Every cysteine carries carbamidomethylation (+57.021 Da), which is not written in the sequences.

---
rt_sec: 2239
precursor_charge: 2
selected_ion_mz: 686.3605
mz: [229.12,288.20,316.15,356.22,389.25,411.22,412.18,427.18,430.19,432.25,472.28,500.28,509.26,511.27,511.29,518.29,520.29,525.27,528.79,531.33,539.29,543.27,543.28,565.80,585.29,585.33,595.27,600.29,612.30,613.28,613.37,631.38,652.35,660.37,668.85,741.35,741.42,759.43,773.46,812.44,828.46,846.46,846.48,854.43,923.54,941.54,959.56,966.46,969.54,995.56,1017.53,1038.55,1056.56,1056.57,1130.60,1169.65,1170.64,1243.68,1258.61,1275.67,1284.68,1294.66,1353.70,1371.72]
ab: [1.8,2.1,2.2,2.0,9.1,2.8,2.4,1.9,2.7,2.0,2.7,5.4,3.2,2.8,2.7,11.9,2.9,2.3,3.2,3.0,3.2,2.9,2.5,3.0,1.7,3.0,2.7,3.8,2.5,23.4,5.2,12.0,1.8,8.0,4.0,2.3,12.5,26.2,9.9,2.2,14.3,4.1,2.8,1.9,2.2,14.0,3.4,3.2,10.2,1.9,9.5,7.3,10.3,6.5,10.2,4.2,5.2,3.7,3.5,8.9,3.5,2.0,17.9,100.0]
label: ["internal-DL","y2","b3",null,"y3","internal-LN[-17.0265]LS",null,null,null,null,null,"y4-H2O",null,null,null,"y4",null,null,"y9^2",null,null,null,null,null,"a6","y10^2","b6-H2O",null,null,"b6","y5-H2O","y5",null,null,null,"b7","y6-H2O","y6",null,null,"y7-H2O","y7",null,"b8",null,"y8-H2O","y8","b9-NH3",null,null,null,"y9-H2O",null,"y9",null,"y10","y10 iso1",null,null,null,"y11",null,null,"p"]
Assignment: SDLN[-17.0265]LSQIETIR - about even, 60%; anything else - about even, 40%
Precursor neutral mass: 1370.706 Da

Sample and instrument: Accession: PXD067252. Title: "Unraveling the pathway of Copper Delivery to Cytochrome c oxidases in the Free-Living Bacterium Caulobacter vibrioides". The sample comes from Caulobacter vibrioides NA1000. Proteins were proteolysed with trypsin. Spectrometer: timsTOF Pro.